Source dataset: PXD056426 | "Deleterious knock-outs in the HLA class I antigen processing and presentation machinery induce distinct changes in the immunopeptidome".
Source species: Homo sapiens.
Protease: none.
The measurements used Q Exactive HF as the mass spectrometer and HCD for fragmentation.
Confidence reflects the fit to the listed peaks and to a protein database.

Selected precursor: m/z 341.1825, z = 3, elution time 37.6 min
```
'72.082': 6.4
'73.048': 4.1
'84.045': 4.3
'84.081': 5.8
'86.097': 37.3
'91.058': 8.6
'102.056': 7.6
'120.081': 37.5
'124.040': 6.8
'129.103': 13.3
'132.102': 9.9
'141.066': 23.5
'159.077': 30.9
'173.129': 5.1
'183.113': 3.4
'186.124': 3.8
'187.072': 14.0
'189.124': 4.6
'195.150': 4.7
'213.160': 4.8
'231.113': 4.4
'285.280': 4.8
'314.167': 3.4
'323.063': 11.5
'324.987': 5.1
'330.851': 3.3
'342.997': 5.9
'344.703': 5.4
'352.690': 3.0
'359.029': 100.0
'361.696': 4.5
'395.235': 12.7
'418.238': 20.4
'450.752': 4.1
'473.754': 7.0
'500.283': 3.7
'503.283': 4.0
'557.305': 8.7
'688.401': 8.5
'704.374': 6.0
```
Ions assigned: 84.05 is imm(E-18), 84.08 is imm(K-17), 86.10 is imm(L/I), 102.06 is imm(E), 120.08 is imm(F), 132.10 is y1, 159.08 is a2, 187.07 is b2, 189.12 is y2, 344.70 is y7^2, 418.24 is y8^2, 473.75 is y9-18^2, 503.28 is y5, 688.40 is y7
Best hit: GEFGKKADGL
Reliability: firm
Lower-ranked matches: none
Mods: none; Molecular formula: C45H72N12O15; Monoisotopic mass: 1020.5240 Da; Mass error: +1.6 ppm; Bond coverage: 5 of 9; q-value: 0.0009; Protein's organism: Homo sapiens